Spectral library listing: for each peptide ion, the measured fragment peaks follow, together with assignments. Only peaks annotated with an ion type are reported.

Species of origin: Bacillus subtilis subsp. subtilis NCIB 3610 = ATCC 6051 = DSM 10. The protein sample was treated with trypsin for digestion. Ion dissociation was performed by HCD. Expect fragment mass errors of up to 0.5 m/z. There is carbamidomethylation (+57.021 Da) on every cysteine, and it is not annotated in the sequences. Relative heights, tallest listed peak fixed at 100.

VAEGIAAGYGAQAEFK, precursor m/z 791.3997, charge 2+
[272.16]=14 "a3";
[276.21]=11 "y2-H2O";
[282.13]=16 "b3-H2O";
[294.17]=30 "y2";
[300.20]=33 "b3";
[329.14]=20 "a4";
[357.15]=43 "b4";
[405.21]=10 "y3-H2O";
[423.20]=14 "y3";
[442.17]=69 "a5";
[457.18]=11 "y8++";
[470.25]=15 "b5";
[494.20]=37 "y4";
[541.17]=11 "b6";
[622.26]=18 "y5";
[693.21]=13 "y6";
[750.31]=54 "y7";
[970.38]=86 "y9";
[971.42]=42 "y9 13C";
[1041.51]=72 "y10";
[1042.61]=22 "y10 13C";
[1112.47]=100 "y11";
[1113.46]=40 "y11 13C"
Confidence: confident

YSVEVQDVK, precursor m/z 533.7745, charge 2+
[223.13]=96 "a2";
[228.14]=13 "y2-H2O";
[246.19]=55 "y2";
[251.14]=64 "b2";
[332.15]=32 "b3-H2O";
[361.10]=27 "y3";
[408.63]=16 "y7++";
[461.19]=22 "b4-H2O";
[471.17]=10 "y4-H2O";
[479.18]=9 "b4";
[489.16]=30 "y4";
[490.17]=9 "y4 13C";
[560.18]=8 "b5-H2O";
[588.24]=64 "y5";
[589.25]=11 "y5 13C";
[699.31]=17 "y6-H2O";
[717.25]=89 "y6";
[718.28]=21 "y6 13C";
[816.36]=100 "y7";
[817.41]=26 "y7 13C";
[903.39]=88 "y8";
[904.46]=31 "y8 13C"
Confidence: confident